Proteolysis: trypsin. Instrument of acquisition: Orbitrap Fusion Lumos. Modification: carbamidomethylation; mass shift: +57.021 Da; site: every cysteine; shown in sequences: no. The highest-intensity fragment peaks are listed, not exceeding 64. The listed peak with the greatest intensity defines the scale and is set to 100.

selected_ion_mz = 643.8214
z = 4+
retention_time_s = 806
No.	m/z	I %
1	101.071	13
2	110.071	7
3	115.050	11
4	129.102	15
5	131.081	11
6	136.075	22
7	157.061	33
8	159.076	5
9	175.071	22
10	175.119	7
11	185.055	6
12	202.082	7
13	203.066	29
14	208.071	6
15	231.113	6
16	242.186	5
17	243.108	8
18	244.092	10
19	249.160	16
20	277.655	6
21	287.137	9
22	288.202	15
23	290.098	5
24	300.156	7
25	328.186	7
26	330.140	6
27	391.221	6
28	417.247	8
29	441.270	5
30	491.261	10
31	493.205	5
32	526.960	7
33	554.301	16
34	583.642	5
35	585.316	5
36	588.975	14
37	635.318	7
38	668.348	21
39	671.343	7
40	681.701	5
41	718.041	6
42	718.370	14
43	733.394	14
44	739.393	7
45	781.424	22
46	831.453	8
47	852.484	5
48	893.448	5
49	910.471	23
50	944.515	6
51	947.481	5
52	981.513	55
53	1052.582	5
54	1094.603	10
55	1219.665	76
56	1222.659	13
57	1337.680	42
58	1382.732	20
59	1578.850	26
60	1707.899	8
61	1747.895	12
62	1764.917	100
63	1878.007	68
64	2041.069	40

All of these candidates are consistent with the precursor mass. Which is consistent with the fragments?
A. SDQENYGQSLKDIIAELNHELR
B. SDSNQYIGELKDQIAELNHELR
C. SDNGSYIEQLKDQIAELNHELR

B, which is SDSNQYIGELKDQIAELNHELR. A count of matched b and y ions gives 13 for A, 24 for B and 18 for C.

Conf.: secure, 99%
Fragment assignments:
- 1764.917: y15
- 1878.007: y16
- 981.513: y8
- 1337.680: y11
- 2041.069: y17
- 203.066: b2
- 1578.850: y13
- 910.471: y7
- 175.071: a2
- 781.424: y6
- 136.075: immonium Y
- 668.348: y5
- 554.301: y4
- 288.202: y2
- 588.975: y15^3
- 733.394: y12^2
- 1222.659: y10
- 101.071: immonium Q
- 1747.895: y15-17
- 1094.603: y9
- 244.092: internal DQ
- 491.261: y8^2
- 417.247: y3
- 243.108: internal NQ
- 1707.899: y14
- 175.119: y1
- 300.156: internal IGE
- 202.082: internal SN
- 110.071: immonium H
- 526.960: y13^3
- 391.221: y6^2
- 330.140: internal SNQ
- 185.055: b2-18
- 277.655: y4^2
- 242.186: internal LK
- 893.448: y7-17
- 290.098: b3
- 493.205: internal SNQY